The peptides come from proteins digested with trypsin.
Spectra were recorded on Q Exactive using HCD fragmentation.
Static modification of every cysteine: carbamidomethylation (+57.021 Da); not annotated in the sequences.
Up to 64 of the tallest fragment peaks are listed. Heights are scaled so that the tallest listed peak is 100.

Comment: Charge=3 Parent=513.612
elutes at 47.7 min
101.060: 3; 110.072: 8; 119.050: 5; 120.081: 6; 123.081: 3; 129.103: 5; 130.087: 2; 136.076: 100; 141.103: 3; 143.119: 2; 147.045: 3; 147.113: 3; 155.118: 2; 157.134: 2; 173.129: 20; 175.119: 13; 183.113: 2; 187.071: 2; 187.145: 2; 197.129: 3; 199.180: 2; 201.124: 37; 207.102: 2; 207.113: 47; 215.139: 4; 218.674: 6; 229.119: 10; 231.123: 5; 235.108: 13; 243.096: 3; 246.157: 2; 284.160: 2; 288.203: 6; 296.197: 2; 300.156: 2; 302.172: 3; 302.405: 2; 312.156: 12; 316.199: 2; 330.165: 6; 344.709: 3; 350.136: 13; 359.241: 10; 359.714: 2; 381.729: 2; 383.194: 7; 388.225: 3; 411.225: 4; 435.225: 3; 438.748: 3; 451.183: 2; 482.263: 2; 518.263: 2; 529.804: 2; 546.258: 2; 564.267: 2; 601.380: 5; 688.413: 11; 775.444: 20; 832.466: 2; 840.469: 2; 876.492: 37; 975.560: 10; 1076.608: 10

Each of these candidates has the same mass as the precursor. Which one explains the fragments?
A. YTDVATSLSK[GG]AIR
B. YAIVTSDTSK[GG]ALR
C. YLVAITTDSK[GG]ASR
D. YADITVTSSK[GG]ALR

D (YADITVTSSK[GG]ALR).

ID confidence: very strong
Explained peaks:
- 136.08: Imm-Y
- 207.11: a2
- 201.12: internal-TV
- 876.49: y7
- 775.44: y6
- 173.13: internal-TV-CO
- 350.14: b3
- 175.12: y1
- 235.11: b2
- 312.16: internal-DIT-H2O
- 688.41: y5
- 229.12: internal-DI
- 359.24: y3
- 975.56: y8
- 1076.61: y9
- 330.17: internal-DIT
- 288.20: y2
- 601.38: y4
- 215.14: internal-IT
- 438.75: y7²⁺
- 344.71: y5²⁺
- 302.17: internal-TVT
- 197.13: internal-IT-H2O
- 388.23: y6²⁺
- 183.11: internal-TV-H2O
- 187.15: internal-IT-CO
- 300.16: internal-ADI
- 564.27: b5
- 529.80: y9-H2O²⁺
- 546.26: b5-H2O
- 187.07: internal-AD
- 284.16: internal-TVT-H2O